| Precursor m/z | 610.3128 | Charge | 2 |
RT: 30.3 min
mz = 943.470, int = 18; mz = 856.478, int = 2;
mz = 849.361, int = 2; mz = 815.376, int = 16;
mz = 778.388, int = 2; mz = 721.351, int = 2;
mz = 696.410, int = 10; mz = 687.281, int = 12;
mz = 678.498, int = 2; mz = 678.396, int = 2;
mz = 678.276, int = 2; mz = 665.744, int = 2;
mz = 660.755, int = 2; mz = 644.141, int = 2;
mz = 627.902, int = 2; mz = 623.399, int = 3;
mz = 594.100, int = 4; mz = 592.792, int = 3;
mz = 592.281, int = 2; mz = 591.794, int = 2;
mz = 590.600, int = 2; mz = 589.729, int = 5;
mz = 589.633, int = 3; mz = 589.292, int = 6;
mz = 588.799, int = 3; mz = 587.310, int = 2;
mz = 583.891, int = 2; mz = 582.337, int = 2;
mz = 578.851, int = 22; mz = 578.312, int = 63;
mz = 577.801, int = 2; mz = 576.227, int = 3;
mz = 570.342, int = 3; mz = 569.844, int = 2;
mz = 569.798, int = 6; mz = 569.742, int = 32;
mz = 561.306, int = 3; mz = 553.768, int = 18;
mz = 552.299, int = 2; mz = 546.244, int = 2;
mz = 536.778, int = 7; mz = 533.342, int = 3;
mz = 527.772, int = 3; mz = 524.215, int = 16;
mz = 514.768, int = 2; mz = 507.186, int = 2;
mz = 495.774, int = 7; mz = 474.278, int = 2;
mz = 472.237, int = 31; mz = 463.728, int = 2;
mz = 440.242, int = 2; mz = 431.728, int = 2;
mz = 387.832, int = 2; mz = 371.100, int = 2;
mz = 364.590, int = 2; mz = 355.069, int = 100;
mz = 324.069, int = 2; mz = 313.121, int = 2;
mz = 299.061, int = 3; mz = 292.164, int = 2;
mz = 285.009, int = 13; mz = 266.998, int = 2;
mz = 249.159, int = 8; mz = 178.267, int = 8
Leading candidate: IYKKYPNM[+15.9949]F
Est. probability: 0.99
Other contenders: none
Modifications: oxidation on M8; Elemental formula: C59H86N12O14S; Intensity explained: 42%; Cleavages seen: 7 of 8; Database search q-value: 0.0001; Protein: Adenosylhomocysteinase 3 (AHCYL2, Q96HN2); Position in protein: 318-326; Order taken from the database: P6-N7
Labelled peaks:
578.31,parent-CH4SO++
472.24,y7++
943.47,y7
553.77,y8++
524.22,y4
815.38,y6
687.28,y5
696.41,b5
249.16,a2
533.34,b4
527.77,b8++
678.40,b5-H2O
440.24,y7-CH4SO++
507.19,y4-NH3
463.73,y7-NH3++
313.12,y2

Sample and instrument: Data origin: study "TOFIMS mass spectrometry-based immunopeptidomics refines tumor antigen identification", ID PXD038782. The sample originates from Homo sapiens. Sample conditions: extract: HLA ligand immunoaffinity purification; method: Orbitrap Fusion Lumos DDA. Protease treatment was omitted before the peptides were measured. Ions fragmented via CID.